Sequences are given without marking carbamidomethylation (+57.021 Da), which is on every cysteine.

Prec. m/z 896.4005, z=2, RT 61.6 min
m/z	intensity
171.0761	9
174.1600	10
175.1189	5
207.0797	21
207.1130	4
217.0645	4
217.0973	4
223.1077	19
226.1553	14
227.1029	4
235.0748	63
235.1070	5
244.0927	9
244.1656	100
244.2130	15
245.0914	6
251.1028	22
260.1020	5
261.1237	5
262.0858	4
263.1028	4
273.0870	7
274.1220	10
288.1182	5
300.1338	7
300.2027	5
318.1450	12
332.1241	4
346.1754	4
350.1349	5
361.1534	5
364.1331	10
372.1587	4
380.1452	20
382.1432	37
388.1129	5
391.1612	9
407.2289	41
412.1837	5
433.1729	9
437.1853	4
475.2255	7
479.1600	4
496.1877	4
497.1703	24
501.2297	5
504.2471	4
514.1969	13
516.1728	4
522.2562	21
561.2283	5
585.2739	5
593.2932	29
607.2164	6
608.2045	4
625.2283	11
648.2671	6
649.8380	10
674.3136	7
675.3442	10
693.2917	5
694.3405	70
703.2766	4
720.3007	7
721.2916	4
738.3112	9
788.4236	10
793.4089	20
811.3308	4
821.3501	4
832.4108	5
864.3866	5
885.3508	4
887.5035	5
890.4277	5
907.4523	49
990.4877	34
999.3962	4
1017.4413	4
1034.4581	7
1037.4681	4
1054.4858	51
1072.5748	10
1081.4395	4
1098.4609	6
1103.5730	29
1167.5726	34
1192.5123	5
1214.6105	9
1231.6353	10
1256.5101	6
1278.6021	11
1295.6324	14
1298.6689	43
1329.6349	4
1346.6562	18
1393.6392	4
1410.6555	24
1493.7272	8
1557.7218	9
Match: M(+15.99)SFDQLM(+15.99)NVTADYPK
P(correct): 99%
Modified residues: oxidation on M1 and oxidation on M7; Chemical formula: C77H118N18O27S2; Precursor error: +0.5 ppm; Intensity explained: 73%; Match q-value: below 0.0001; Taxon: Entamoeba histolytica; Observed mass: 1790.786 Da
Annotation: 244.1656 is y2; 694.3405 is y6; 235.0748 is b2; 1054.4858 is y9; 907.4523 is y8; 407.2289 is y3; 382.1432 is b3; 990.4877 is y9-CH4SO; 1167.5726 is y10; 593.2932 is y5; 1103.5730 is y10-CH4SO; 497.1703 is b4; 1410.6555 is y12; 207.0797 is a2; 522.2562 is y4; 793.4089 is y7; 1346.6562 is y12-CH4SO; 226.1553 is y2-H2O; 1295.6324 is y11; 318.1450 is b3-CH4SO; 1278.6021 is y11-NH3; 625.2283 is b5; 364.1331 is b3-H2O; 1231.6353 is y11-CH4SO; 738.3112 is b6; 171.0761 is b2-CH4SO; 391.1612 is internal FDQ; 244.0927 is internal DQ; 433.1729 is b4-CH4SO; 1557.7218 is y13; 1493.7272 is y13-CH4SO; 720.3007 is b6-H2O; 1034.4581 is b9-CH4SO; 674.3136 is b6-CH4SO; 607.2164 is b5-H2O; 1098.4609 is b9; 288.1182 is internal TAD; 350.1349 is internal SFD; 261.1237 is internal YP; 561.2283 is b5-CH4SO; 235.1070 is internal SF; 890.4277 is y8-NH3; 361.1534 is internal M(+15.99)NV; 217.0645 is b2-H2O; 479.1600 is b4-H2O; 263.1028 is internal FD; 608.2045 is b5-NH3; 885.3508 is b7; 262.0858 is internal M(+15.99)N; 1393.6392 is y12-NH3; 332.1241 is internal SFD-H2O; 217.0973 is internal SF-H2O; 721.2916 is b6-NH3; 207.1130 is internal SF-CO; 1037.4681 is y9-NH3; 999.3962 is b8; 821.3501 is b7-CH4SO; 1081.4395 is b9-NH3; 504.2471 is y4-H2O

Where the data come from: The sample originates from Entamoeba histolytica HM-1:IMSS. Sample conditions: strain: HM-1:IMSS; material: trophozoites; genotype: HA-EhRacM overexpression; treatment: DSP crosslinking; medium: BIS medium; extract: anti-HA co-immunoprecipitation eluate. Peptides were produced with trypsin as the protease. Tandem mass spectra were obtained on Orbitrap Fusion Lumos.